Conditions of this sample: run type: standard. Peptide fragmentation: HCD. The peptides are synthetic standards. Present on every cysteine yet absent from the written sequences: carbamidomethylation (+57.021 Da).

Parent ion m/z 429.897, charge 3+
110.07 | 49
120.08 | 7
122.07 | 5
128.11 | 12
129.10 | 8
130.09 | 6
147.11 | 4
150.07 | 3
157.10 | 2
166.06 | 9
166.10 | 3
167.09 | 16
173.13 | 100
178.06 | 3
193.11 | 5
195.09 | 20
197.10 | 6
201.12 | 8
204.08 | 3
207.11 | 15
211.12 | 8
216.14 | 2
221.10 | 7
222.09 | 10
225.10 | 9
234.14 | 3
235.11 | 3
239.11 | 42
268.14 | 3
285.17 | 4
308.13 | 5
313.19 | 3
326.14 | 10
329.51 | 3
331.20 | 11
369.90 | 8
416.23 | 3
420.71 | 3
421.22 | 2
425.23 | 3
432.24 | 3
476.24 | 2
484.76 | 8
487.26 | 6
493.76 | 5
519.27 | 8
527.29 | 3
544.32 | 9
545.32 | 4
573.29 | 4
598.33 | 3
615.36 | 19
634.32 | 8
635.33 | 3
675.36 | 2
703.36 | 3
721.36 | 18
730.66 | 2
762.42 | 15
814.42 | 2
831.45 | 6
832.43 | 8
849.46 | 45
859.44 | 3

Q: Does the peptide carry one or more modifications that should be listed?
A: No reportable modification.

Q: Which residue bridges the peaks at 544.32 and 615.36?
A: Observed 71.04, residue mass 71.04, matched to alanine (A).

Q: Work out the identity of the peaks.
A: 147.11 y1 +K; 234.14 y2 +S; 331.20 y3 +P; 544.32 y5 +GR; 615.36 y6 +A; 762.42 y7 +F; 849.46 y8 +S; 425.23 y8(2+); 493.76 y9(2+) +H; 329.51 y9(3+); 201.12 b2 +SI; 129.10 y1-H2O; 130.09 y1-NH3; 216.14 y2-H2O; 313.19 y3-H2O; 157.10 y3-H2O(2+); 527.29 y5-NH3; 598.33 y6-NH3; 831.45 y8-H2O; 832.43 y8-NH3; 416.23 y8-H2O(2+); 484.76 y9-H2O(2+); 421.22 b4-H2O; 519.27 b10-NH3(2+); 173.13 a2; 197.10 internal-HS-CO; 207.11 internal-SF-CO; 211.12 internal-TH-CO; 221.10 internal-TH-H2O; 225.10 internal-HS; 235.11 internal-SF; 239.11 internal-TH; 285.17 internal-AGR; 308.13 internal-THS-H2O; 326.14 internal-THS; 432.24 internal-FAGR; 110.07 imm. H; 120.08 imm. F

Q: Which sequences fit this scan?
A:
#1 SITHSFAGRPSK: almost certain